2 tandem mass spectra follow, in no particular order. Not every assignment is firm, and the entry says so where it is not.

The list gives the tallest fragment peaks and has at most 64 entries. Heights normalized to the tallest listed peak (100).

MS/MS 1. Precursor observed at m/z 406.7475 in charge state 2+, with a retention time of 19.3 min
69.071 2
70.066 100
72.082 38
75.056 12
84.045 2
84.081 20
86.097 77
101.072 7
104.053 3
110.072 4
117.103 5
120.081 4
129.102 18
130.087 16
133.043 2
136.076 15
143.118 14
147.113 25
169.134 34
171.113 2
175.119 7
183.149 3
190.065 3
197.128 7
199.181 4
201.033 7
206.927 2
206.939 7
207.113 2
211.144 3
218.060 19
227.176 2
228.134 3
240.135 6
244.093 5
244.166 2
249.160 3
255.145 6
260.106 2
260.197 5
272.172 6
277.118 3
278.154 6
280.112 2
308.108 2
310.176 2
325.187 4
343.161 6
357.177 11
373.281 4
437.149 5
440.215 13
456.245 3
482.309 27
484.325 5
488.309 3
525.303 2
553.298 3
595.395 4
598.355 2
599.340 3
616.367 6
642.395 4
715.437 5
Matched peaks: 147.113 = y1, 260.197 = y2, 488.309 = y4, 616.367 = y5, 197.128 = b2, 325.187 = b3, 553.298 = b5, 129.102 = y1-H2O, 130.087 = y1-NH3, 598.355 = y5-H2O, 599.340 = y5-NH3, 169.134 = a2, 525.303 = a5, 228.134 = int(QV), 357.177 = int(QVE), 70.066 = Imm-P, 72.082 = Imm-V, 84.045 = Imm-E-H2O, 84.081 = Imm-K-NH3, 86.097 = Imm-L/I, 101.072 = Imm-Q
Candidate peptides:
#1 VPQVELK 0.30
Precursor neutral mass: 811.480 Da

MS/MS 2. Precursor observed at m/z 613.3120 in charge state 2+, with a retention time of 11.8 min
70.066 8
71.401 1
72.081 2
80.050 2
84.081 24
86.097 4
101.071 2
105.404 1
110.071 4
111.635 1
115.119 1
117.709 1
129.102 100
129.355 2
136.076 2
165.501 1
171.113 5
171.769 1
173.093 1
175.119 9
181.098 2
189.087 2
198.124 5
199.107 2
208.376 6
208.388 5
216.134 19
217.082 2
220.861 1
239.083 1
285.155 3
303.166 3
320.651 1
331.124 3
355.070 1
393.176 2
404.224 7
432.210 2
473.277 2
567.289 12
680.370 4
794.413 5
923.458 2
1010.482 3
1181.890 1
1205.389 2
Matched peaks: no assignments
Candidate peptides: unidentified
Precursor neutral mass: 1224.609 Da

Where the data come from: Digestion was done with trypsin. The instrument used was Q Exactive HF.